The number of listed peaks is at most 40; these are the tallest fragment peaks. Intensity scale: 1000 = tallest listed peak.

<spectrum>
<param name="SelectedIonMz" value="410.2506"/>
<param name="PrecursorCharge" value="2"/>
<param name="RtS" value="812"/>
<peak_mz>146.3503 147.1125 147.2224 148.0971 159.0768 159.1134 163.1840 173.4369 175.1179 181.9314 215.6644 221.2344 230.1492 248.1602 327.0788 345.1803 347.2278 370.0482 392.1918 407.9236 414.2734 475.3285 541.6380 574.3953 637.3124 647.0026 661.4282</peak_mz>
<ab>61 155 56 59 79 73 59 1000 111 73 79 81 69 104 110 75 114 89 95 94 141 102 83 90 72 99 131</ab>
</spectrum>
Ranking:
  ASSVKVTK [99%]
PTMs: none
Formula: C35H66N10O12
Calculated mass: 818.4862 Da
Error: +0.6 ppm
Cleavages seen: 6 of 7
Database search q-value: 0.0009
From protein: Chaperonin GroEL (groEL, Q18CT5)
Protein positions: 318-325
Taxon: Clostridioides difficile
Neutral mass: 818.487 Da
Order not shown by the fragments: A1-S2
Assigned peaks: {"y1": 147.1125, "y2": 248.1602, "y3": 347.2278, "y4": 475.3285, "y5": 574.3953, "y6": 661.4282, "b2": 159.0768, "b4": 345.1803, "y2-H2O": 230.1492, "internal-SVKV": 414.2734}

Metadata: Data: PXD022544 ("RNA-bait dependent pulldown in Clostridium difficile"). Organism(s): Clostridioides difficile 630. RNA-binding proteins of Clostridium difficile strain 630 were captured from cell lysate with biotinylated bait RNAs on streptavidin beads and identified by mass spectrometry. Sample details: strain: 630; material: cell lysate; extract: RNA-bait pull-down eluate (streptavidin beads). The digestion used trypsin. Spectra were recorded on Orbitrap Fusion using HCD fragmentation.